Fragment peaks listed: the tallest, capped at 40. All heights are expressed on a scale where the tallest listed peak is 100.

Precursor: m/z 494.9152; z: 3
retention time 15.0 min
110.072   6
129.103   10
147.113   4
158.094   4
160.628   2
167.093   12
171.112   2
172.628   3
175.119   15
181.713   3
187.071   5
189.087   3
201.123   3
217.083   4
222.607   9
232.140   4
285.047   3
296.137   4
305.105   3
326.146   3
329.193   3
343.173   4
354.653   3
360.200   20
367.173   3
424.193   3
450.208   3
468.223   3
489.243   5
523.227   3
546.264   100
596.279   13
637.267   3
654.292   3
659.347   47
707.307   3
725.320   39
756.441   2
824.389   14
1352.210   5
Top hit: [Carbamidomethyl]-ATHTQEVLGEQGR
How sure: uncertain, 50%
Lower-ranked matches: ATH[Carbamidomethyl]TQEVLGEQGR (outside chance, 20%)
The site of the modification is ambiguous.
Precursor neutral mass: 1481.724 Da
Peaks accounted for for the first candidate: y5+ (546.264); y6+ (659.347); b6+ (725.320); y3+ (360.200); y1+ (175.119); b7+ (824.389); b5+ (596.279); imm. H (110.072); y4+ (489.243); int(GE) (187.071); y2+ (232.140); y1-NH3+ (158.094); y3-NH3+ (343.173); b6-H2O+ (707.307); b4+ (468.223); b3+ (367.173); b4-H2O+ (450.208); b6-NH3++ (354.653); int(LG) (171.112)

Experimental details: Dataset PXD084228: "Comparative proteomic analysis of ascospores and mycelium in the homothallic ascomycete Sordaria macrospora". Sampled organism(s): Sordaria macrospora. The study compares the proteomes of wild-type Sordaria macrospora sexual spores (ascospores) and vegetative mycelium to understand spore stress resistance. Three biological replicates per stage were analysed by label-free quantitative LC-MS after gel fractionation of each sample. The digestion used trypsin. The instrument was Q Exactive HF, and the fragmentation method was HCD.